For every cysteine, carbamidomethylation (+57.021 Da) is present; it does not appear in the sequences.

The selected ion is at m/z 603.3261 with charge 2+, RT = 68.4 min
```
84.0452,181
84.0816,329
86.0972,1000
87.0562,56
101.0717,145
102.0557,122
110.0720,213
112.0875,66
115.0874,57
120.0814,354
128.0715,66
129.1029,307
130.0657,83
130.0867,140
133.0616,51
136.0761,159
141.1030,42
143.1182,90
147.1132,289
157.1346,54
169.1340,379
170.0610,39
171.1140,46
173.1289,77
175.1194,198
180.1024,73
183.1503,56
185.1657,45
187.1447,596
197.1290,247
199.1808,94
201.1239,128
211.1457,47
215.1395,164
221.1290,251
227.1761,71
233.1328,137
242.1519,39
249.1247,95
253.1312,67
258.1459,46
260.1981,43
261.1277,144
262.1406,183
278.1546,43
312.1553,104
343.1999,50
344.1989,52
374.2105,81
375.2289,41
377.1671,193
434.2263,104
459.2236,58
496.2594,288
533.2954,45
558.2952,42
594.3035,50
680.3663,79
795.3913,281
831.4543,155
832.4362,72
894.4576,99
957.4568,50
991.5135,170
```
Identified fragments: y(1) at 147.1132, y(2) at 262.1406, y(4) at 434.2263, y(5) at 533.2954, y(6) at 680.3663, y(7) at 795.3913, y(8) at 894.4576, y(9) at 991.5135, y(9)²⁺ at 496.2594, b(2) at 215.1395, y(1)-H2O at 129.1029, y(1)-NH3 at 130.0867, y(5)-H2O²⁺ at 258.1459, b(2)-H2O at 197.1290, a(2) at 187.1447, int. VT-CO at 173.1289, int. LP-CO at 183.1503, int. VT at 201.1239, int. LP at 211.1457, int. PVD at 312.1553, int. PVDF at 459.2236, int. PVDFV at 558.2952, K-NH3 immonium at 84.0816, L/I immonium at 86.0972, F immonium at 120.0814
Putative peptide: TLPVDFVTADK [very high]
Modifications: none
Calculated monoisotopic mass: 1204.6340 Da
Backbone bonds with an ion: 8 of 10
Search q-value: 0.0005
Protein: Phosphoglycerate kinase 1 (PGK1, P00558)
Residues: 281-291
Species: Homo sapiens
Precursor neutral mass: 1204.638 Da
Peptide ends: one end was not made by the enzyme
Residues whose order the peaks leave open: T1-L2, T8-A9

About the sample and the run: The sample analysed here came from Homo sapiens. Digestion: trypsin. Fragmentation = HCD.